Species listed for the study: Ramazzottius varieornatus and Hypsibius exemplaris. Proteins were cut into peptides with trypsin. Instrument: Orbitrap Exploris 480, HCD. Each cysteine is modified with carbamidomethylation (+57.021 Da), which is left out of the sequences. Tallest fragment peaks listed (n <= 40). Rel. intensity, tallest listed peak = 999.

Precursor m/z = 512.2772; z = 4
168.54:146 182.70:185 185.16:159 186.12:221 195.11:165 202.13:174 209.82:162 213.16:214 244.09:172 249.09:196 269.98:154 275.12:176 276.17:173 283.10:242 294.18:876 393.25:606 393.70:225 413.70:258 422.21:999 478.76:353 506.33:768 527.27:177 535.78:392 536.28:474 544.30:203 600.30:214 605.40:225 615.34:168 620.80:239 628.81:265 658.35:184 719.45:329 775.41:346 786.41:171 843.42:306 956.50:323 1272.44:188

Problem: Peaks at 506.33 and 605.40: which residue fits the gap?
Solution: The gap comes to 99.07. The residue that fits is valine (V), residue mass 99.07.

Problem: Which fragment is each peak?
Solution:
- int(VI-28), 185.16
- int(VI), 213.16
- int(NE), 244.09
- int(HH), 275.12
- y2, 294.18
- y3, 393.25
- b7^2, 393.70
- b8-17^2, 413.70
- b8^2, 422.21
- b9^2, 478.76
- y4, 506.33
- b10-17^2, 527.27
- b10^2, 535.78
- b10^2 iso1, 536.28
- b5, 544.30
- b11^2, 600.30
- y5, 605.40
- b12^2, 628.81
- b6, 658.35
- y6, 719.45
- b7, 786.41
- b8, 843.42
- b9, 956.50

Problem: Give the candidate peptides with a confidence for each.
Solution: VHHGINQGLNEGANVIVFK - 99%